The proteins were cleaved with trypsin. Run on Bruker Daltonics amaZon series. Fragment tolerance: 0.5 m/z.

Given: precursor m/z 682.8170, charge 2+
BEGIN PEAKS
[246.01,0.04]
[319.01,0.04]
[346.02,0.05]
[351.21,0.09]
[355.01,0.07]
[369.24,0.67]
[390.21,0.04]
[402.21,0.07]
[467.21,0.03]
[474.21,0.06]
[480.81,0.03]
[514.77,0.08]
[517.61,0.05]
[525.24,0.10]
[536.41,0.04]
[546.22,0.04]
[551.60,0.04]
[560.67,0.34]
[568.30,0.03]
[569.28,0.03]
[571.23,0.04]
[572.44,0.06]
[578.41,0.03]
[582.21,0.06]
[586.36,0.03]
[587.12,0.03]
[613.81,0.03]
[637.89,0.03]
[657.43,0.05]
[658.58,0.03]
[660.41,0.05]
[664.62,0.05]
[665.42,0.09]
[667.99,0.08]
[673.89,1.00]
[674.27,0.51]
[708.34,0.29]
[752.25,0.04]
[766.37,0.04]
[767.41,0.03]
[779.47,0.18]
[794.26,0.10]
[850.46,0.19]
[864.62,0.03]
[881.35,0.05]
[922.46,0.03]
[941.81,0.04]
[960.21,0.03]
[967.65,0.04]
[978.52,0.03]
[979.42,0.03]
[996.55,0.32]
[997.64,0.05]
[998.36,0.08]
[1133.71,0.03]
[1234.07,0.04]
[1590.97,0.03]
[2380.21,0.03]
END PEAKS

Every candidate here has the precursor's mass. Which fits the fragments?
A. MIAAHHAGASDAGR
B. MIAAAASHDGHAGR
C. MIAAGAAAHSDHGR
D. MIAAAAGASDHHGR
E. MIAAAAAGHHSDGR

It is C, MIAAGAAAHSDHGR.

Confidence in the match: high, 99%
Marked peaks: precursor-H2O^2 673.89; y3 369.24; y12^2 560.67; b11 996.55; y6 708.34; y8 850.46; y7 779.47; y11^2 525.24; b9 794.26; y3-H2O 351.21; b8 657.43; b10 881.35; b11 isotope 997.64; y5 571.23; y7^2 390.21; a9 766.37; y10-H2O^2 480.81; b7-NH3 569.28; b7 586.36; b11-NH3 979.42; b12 1133.71; y4-NH3 467.21; b7-H2O 568.30